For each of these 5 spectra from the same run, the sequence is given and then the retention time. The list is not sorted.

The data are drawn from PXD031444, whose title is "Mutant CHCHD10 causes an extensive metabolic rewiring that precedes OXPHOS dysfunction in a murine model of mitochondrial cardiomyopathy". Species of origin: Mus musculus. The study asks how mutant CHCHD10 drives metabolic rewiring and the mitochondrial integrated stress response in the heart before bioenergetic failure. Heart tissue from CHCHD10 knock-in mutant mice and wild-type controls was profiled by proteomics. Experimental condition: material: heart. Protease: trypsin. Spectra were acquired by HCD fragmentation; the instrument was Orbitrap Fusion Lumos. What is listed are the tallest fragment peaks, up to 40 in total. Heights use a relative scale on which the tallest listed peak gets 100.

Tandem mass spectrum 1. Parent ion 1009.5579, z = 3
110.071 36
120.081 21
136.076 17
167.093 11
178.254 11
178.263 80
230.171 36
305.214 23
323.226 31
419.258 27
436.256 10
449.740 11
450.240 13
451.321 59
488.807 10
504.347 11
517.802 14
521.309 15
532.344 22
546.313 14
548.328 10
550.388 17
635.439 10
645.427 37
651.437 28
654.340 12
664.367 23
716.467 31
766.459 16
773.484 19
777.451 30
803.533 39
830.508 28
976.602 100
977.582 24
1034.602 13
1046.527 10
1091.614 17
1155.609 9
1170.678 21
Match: (tmtpro)-NLLAGGFGGM(ox)C(cam)LVFVGHPLDTVK(tmtpro) [very strong]
Peak labels: 976.602 -> y6, 451.321 -> y1, 645.427 -> b3, 110.071 -> imm(H), 716.467 -> b4, 651.437 -> y3, 830.508 -> b6, 419.258 -> b1, 977.582 -> b7, 305.214 -> whole tag, 532.344 -> b2, 120.081 -> imm(F), 1170.678 -> y8, 773.484 -> b5, 1091.614 -> b9, 550.388 -> y2, 766.459 -> y4, 1034.602 -> b8, 504.347 -> a2, 488.807 -> y6^2, 548.328 -> y7-H2O^2
Recorded at 95.4 min

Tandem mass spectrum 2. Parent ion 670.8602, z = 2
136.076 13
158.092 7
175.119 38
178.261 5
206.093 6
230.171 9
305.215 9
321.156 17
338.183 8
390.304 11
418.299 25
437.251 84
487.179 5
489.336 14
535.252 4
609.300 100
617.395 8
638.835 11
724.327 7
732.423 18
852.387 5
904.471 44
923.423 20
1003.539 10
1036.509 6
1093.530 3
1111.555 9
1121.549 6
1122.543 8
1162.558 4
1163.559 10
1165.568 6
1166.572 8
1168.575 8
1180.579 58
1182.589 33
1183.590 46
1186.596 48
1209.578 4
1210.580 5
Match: (tmtpro)-LAQDGDVYR [very strong]
Peak labels: 609.300 -> y5, 437.251 -> y3, 904.471 -> b6, 175.119 -> y1, 418.299 -> b1, 923.423 -> y8, 732.423 -> b4, 321.156 -> y2-NH3, 489.336 -> b2, 136.076 -> imm(Y), 390.304 -> a1, 1003.539 -> b7, 305.215 -> whole tag, 617.395 -> b3, 338.183 -> y2, 158.092 -> y1-NH3, 724.327 -> y6, 852.387 -> y7, 535.252 -> y4-NH3
Recorded at 29.7 min

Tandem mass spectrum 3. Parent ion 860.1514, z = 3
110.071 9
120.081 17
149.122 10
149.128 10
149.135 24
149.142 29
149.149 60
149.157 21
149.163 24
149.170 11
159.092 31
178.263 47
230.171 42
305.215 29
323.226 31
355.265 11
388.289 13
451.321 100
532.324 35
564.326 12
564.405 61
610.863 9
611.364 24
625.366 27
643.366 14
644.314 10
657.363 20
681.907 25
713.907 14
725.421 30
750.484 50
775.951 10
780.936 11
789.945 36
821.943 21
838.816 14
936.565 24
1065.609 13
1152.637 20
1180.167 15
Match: (tmtpro)-K(tmtpro)M(ox)ENWLSEWWLK(tmtpro) [very strong]
Peak labels: 451.321 -> y1, 564.405 -> y2, 750.484 -> y3, 159.092 -> imm(W), 305.215 -> whole tag, 936.565 -> y4, 821.943 -> b8^2, 1152.637 -> y6, 657.363 -> b5^2, 713.907 -> b6^2, 838.816 -> p-CH4SO^3, 1065.609 -> y5, 564.326 -> b4^2
Recorded at 95.8 min

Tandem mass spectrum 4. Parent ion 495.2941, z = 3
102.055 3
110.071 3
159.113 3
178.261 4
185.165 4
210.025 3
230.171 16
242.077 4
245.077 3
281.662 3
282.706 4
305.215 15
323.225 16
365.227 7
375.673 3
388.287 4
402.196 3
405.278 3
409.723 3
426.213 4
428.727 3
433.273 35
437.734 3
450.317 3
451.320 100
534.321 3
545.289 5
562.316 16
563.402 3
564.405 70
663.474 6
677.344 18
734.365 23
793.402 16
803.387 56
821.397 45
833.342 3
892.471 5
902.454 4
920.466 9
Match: (tmtpro)-QEDGSVLK(tmtpro) [very strong]
Peak labels: 451.320 -> y1, 564.405 -> y2, 803.387 -> b5-H2O, 821.397 -> b5, 433.273 -> b1, 734.365 -> b4, 677.344 -> b3, 562.316 -> b2, 793.402 -> a5, 305.215 -> whole tag, 920.466 -> b6, 663.474 -> y3, 892.471 -> a6, 545.289 -> b2-NH3, 902.454 -> b6-H2O, 282.706 -> y2^2, 534.321 -> a2, 405.278 -> a1, 102.055 -> imm(E), 245.077 -> internal-ED
Recorded at 32.2 min

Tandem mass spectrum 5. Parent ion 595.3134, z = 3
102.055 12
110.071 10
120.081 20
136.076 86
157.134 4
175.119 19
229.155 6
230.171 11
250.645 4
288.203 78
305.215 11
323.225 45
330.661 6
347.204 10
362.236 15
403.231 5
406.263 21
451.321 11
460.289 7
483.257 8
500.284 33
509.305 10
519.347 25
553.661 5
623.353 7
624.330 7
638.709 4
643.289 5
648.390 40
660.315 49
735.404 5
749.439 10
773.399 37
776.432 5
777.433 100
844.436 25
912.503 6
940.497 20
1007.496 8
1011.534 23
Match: (tmtpro)-TIEEYAIC(cam)PDLR [very strong]
Peak labels: 777.433 -> b4, 136.076 -> imm(Y), 288.203 -> y2, 660.315 -> y5, 648.390 -> b3, 773.399 -> y6, 500.284 -> y4, 519.347 -> b2, 844.436 -> y7, 1011.534 -> b6, 406.263 -> b1, 940.497 -> b5, 175.119 -> y1, 102.055 -> imm(E), 305.215 -> whole tag, 749.439 -> a4, 483.257 -> y4-NH3, 1007.496 -> y8, 912.503 -> a5, 330.661 -> y5^2, 643.289 -> y5-NH3, 403.231 -> y3, 250.645 -> y4^2
Recorded at 64.6 min